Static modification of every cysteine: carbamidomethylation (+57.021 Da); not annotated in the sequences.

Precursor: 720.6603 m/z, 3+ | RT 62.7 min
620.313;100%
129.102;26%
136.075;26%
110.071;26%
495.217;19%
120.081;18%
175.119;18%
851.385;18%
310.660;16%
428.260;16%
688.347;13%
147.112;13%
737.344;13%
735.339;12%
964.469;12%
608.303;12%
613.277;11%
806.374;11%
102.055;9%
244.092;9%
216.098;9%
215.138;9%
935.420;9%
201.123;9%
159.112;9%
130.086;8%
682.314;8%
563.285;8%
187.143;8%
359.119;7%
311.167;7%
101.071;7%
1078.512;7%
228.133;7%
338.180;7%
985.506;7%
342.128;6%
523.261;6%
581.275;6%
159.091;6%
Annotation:
- 175.119: y1
- 338.180: y2
- 523.261: y4
- 620.313: y5
- 310.660: y5^2
- 735.339: y6
- 806.374: y7
- 935.420: y8
- 682.314: y17^3
- 495.217: b4
- 608.303: b5
- 737.344: b6
- 851.385: b7
- 964.469: b8
- 1078.512: b9
- 613.277: b10^2
- 216.098: internal-EN-CO
- 228.133: internal-NL
- 244.092: internal-EN
- 101.071: imm(Q)
- 102.055: imm(E)
- 110.071: imm(H)
- 136.075: imm(Y)
Sequences that fit:
1. [Formyl]-SELHIENLNM[Oxidation]EADPGQYR (prob. 85%)
Modified residues: formylation on the N-terminus and oxidation on M10 | Bonds covered: 14 of 17 | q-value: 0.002 | Source protein: Basigin (BSG, P35613) | Position in protein: 283-300 | Species: Homo sapiens | Neutral mass: 2158.959 Da | Order not fixed by the main ion series: E2-H4, G15-Q16

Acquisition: The analysed material came from Homo sapiens. Sample details: material: cells; treatment: bait: FLAG-S-USP46; extract: tandem affinity purification (anti-FLAG then S-protein). The digesting enzyme was trypsin. Fragmentation: HCD; instrument: Q Exactive.